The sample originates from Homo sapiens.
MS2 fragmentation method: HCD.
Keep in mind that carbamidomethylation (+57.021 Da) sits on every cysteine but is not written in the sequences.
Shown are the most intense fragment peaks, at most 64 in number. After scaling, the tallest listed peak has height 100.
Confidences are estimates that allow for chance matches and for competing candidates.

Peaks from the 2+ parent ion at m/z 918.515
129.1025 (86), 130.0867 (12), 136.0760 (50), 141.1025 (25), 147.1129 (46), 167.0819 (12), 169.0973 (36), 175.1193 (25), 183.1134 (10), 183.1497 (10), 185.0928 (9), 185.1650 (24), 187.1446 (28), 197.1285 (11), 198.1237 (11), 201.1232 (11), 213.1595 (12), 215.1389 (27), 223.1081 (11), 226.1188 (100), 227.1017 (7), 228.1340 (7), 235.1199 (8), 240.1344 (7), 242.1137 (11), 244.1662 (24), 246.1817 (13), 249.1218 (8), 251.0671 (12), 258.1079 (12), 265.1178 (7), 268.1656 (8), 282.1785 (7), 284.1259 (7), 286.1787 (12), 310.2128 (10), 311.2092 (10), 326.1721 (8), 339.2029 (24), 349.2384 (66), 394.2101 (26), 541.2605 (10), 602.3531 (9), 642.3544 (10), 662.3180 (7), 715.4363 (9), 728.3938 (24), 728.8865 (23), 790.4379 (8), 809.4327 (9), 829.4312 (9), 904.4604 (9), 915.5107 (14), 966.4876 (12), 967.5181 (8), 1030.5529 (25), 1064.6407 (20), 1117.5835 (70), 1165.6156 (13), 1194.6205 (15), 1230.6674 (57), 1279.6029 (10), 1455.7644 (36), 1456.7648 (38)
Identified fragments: 129.1025 is y1-H2O, 130.0867 is y1-NH3, 147.1129 is y1, 185.1650 is a2, 213.1595 is b2, 246.1817 is y2, 310.2128 is b3, 339.2029 is internal-PQI, 394.2101 is internal-PAPQ, 541.2605 is internal-PQISD, 602.3531 is y5, 715.4363 is y6, 728.3938 is y13++, 904.4604 is b9-NH3, 915.5107 is y8, 1030.5529 is y9, 1117.5835 is y10, 1230.6674 is y11, 1455.7644 is y13, 1456.7648 is y13 13C
Matches: {"VLPAPQISDAELQEVVK": 0.99}
Modifications: none; Molecular formula: C82H138N20O27; Source protein: Cell division cycle 5-like protein (CDC5L, Q99459); Protein positions: 296-312; Measured neutral mass: 1835.015 Da; Order taken from the database: V1-L2, P5-Q6, A10-E11, Q13-V15